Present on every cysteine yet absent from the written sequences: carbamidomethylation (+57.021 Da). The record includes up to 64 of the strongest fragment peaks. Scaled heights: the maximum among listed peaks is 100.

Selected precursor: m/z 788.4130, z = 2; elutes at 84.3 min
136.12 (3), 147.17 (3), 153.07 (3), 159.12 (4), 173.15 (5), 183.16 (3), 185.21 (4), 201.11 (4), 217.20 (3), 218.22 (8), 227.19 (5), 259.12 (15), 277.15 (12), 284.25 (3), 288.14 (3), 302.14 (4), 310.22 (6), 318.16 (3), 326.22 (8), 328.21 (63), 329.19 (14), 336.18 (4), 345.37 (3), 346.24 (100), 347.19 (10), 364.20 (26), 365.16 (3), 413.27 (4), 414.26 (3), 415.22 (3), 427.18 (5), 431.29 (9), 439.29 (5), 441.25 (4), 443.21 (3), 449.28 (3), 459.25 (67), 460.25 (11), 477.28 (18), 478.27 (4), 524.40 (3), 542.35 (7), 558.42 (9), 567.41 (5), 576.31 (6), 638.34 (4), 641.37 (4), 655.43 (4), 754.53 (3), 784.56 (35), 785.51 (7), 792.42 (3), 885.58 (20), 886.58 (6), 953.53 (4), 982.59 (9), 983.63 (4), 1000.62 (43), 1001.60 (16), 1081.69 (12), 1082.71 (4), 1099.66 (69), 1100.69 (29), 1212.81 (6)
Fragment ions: y1 at 147.17; y2-NH3 at 201.11; y2 at 218.22; b2-H2O at 259.12; b2 at 277.15; y3-H2O at 328.21; a3 at 336.18; y3 at 346.24; b3 at 364.20; b3 13C at 365.16; y4-H2O at 441.25; a4 at 449.28; y4 or b4-H2O at 459.25; b4 at 477.28; b4 13C at 478.27; y5 at 558.42; b5 at 576.31; y7 at 784.56; y7 13C at 785.51; b7 at 792.42; y8 at 885.58; y8 13C at 886.58; y9-H2O at 982.59; y9 at 1000.62; y9 13C at 1001.60; y10-H2O at 1081.69; y10 at 1099.66; y10 13C at 1100.69
Possible sequences: {"(fo)-FTSIVDTPEVIQAK": "85%"}
Mods: formylation on the N-terminus | Calculated mass: 1574.8192 Da | Matched intensity: 77% | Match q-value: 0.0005 | Source protein: Nebulin (NEB, P20929) | Order taken from the database: F1-T2, P8-E9, V10-I11

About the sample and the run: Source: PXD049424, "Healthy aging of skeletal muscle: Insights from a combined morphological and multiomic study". The material is from Homo sapiens. The sample: material: skeletal muscle biopsy; clinical group: healthy (no neuromuscular disorder); extract: whole tissue protein lysate, tryptic digest. Digest: trypsin. Instrument: Orbitrap Fusion Lumos, HCD. Expect fragment mass errors of up to 0.5 m/z.